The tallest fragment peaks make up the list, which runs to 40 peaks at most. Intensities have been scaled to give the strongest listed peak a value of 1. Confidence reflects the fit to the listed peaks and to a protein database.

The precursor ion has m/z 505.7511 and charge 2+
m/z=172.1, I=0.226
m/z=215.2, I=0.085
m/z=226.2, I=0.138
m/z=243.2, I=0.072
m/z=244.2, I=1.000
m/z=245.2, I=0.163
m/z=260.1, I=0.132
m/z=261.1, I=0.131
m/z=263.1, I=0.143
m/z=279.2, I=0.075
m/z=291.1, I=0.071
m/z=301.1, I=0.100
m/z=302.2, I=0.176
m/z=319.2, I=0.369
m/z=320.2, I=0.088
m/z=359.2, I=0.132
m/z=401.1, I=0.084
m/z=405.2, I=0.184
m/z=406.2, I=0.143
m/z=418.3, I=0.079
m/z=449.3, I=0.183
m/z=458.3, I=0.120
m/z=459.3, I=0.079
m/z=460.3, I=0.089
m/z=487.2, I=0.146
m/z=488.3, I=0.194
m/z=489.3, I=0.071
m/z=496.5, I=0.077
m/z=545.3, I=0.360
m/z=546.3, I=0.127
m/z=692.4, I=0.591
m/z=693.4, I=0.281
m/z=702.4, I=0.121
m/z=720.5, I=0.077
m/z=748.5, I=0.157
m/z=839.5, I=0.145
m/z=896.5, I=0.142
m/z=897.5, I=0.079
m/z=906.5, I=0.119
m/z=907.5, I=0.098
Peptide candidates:
1. NGFFSVDPK (near certain)
Mods: none | Molecular formula: C47H67N11O14 | Monoisotopic mass: 1009.4869 Da | Precursor error: +0.7 ppm | Matched intensity: 62% | Backbone bonds with an ion: 7 of 8 | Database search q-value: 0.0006 | Precursor neutral mass: 1009.488 Da
Ions assigned:
ion	m/z
b2	172.1
y2-18	226.2
y2	244.2
a3	291.1
b3-18	301.1
b3-17	302.2
b3	319.2
y3	359.2
b4-17	449.3
y4	458.3
y5	545.3
y5 isotope	546.3
y6	692.4
y6 isotope	693.4
y7	839.5
y8	896.5
y8 isotope	897.5

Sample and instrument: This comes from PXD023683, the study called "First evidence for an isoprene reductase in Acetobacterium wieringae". The sample: organism: enrichment culture (Acetobacterium wieringae and Comamonas sp.); material: cells; medium: H2/bicarbonate minimal medium; treatment: no isoprene; time: 10 days. Digested with trypsin. For these measurements the instrument was Orbitrap Fusion Lumos and fragmentation was done by HCD. Fragments were measured at unit resolution, so match them within 0.5 m/z.